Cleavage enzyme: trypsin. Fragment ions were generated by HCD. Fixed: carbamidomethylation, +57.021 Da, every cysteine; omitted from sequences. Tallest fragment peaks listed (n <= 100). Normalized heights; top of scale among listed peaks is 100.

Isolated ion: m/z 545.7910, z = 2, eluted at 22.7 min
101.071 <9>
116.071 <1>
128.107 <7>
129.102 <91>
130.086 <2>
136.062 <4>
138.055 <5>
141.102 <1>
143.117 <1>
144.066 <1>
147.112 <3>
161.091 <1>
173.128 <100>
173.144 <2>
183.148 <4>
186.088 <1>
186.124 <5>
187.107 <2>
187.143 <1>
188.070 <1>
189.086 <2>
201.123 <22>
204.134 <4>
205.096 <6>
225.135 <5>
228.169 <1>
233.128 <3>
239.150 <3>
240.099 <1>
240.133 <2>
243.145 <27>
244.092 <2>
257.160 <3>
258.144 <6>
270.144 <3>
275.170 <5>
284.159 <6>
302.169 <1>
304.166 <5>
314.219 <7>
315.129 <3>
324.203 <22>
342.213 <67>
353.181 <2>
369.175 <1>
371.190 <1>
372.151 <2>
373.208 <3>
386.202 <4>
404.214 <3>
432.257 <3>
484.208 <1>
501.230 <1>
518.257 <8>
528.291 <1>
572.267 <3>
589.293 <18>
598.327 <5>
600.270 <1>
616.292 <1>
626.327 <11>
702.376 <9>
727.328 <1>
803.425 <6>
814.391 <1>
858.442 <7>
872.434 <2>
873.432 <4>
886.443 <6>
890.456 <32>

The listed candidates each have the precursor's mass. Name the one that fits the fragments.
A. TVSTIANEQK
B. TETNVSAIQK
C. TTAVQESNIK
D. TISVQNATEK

Chosen: A (TVSTIANEQK). Matching the b and y ions to the spectrum gives 9 for A, 2 for B, 2 for C and 2 for D.

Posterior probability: 0.99
Fragment ions: y1 +K (147.112) | y2 +Q (275.170) | y3 +E (404.214) | y4 +N (518.257) | y5 +A (589.293) | y6 +I (702.376) | y7 +T (803.425) | y8 +S (890.456) | b2 +TV (201.123) | y1-H2O (129.102) | y1-NH3 (130.086) | y2-H2O (257.160) | y2-NH3 (258.144) | y3-H2O (386.202) | y4-NH3 (501.230) | y5-NH3 (572.267) | y8-NH3 (873.432) | b3-H2O (270.144) | b4-H2O (371.190) | a2 (173.128) | int STI-H2O (284.159) | int STI (302.169) | int ANE (315.129) | int NEQ (372.151) | int STIA (373.208) | imm. Q (101.071)